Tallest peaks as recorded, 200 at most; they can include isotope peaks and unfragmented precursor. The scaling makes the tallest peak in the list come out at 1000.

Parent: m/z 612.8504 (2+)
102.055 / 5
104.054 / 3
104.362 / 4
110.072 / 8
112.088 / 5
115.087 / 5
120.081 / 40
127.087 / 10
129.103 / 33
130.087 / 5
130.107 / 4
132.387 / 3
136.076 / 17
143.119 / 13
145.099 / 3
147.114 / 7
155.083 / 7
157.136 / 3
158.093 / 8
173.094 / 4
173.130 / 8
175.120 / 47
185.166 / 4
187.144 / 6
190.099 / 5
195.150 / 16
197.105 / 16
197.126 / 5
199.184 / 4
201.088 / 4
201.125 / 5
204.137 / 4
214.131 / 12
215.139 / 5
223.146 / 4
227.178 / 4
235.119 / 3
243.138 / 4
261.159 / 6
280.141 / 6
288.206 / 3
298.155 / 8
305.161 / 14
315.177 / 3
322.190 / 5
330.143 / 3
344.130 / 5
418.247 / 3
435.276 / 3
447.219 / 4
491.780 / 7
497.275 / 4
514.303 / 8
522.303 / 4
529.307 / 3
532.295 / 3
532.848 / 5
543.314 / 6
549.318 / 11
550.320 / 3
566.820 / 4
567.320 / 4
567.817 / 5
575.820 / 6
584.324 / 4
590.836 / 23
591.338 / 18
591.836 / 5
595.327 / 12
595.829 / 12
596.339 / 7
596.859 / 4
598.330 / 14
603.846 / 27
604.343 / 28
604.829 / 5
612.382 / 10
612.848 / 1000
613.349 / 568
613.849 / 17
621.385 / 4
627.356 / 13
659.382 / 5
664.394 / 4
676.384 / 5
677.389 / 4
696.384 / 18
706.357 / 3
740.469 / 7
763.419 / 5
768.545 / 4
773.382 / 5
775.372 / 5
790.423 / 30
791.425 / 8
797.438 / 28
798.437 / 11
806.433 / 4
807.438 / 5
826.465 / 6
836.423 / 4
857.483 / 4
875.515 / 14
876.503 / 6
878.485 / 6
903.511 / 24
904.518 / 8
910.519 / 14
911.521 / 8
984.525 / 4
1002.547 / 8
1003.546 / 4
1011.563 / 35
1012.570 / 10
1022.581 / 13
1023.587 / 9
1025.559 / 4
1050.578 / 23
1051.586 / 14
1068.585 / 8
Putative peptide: GRTLTFNIFR, secure
Modifications: none
Theoretical neutral mass: 1223.6775 Da
Explained intensity: 81%
Bond coverage: 8 of 9
From protein: Fumarate reductase iron-sulfur subunit (frdB, A0A4P6HL12)
Observed mass: 1223.686 Da
Order not shown by the fragments: G1-R2
Interpreted peaks:
imm R-NH3 112.088
imm F 120.081
y1-NH3 158.093
y1 175.120
int TL-CO 187.144
b2-NH3 197.105
b2 214.131
int TL 215.139
int IF 261.159
b3-NH3 298.155
y2-NH3 305.161
b3 315.177
y2 322.190
y3-NH3 418.247
y3 435.276
y8-H2O^2 497.275
b5 529.307
y4-NH3 532.295
y4 549.318
y4 isotope 550.320
y9-NH3^2 575.820
prec-H2O^2 603.846
prec-NH3^2 604.343
prec^2 612.848
prec^2 isotope 613.349
prec^2 2nd isotope 613.849
b6 676.384
b6 isotope 677.389
y5 696.384
b7 790.423
b7 isotope 791.425
y6 797.438
y6 isotope 798.437
a8 875.515
b8 903.511
b8 isotope 904.518
y7 910.519
y7 isotope 911.521
y8 1011.563
y8 isotope 1012.570
a9 1022.581
a9 isotope 1023.587
b9 1050.578
b9 isotope 1051.586

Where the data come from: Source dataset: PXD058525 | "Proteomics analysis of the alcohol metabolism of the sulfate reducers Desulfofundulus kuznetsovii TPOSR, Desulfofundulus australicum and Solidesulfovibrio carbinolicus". Sample conditions: material: cells; genotype: wild type; treatment: electron donor: methanol; dose: 20 mM; medium: sulfate basal medium with cobalt and vitamin B12; time: mid-exponential phase. Protease: trypsin. Acquisition details: instrument Orbitrap Exploris 480, fragmentation HCD.